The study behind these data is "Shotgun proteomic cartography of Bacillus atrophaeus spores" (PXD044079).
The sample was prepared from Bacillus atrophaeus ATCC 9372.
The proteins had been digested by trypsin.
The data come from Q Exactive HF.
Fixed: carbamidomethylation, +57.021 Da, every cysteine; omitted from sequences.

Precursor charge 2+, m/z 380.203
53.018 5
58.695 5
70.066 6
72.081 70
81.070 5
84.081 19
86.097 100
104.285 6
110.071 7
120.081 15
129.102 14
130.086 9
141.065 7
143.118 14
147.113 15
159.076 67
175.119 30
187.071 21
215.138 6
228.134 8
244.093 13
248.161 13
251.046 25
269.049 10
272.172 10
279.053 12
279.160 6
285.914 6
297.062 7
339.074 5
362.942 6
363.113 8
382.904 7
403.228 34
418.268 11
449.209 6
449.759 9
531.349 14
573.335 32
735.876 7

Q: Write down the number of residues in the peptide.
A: Peptide length = 7 residues.

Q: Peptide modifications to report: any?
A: None to report.

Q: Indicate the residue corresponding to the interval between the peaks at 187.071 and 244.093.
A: Subtraction gives 57.022, which matches the residue mass of glycine (G) (57.021).

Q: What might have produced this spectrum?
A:
* DAGILDR - 0.90

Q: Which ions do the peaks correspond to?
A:
* 86.097 = immonium L/I
* 159.076 = a2
* 403.228 = y3
* 573.335 = y5
* 175.119 = y1
* 187.071 = b2
* 244.093 = b3

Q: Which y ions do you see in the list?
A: y1, y3 and y5.

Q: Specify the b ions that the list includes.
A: b2 and b3.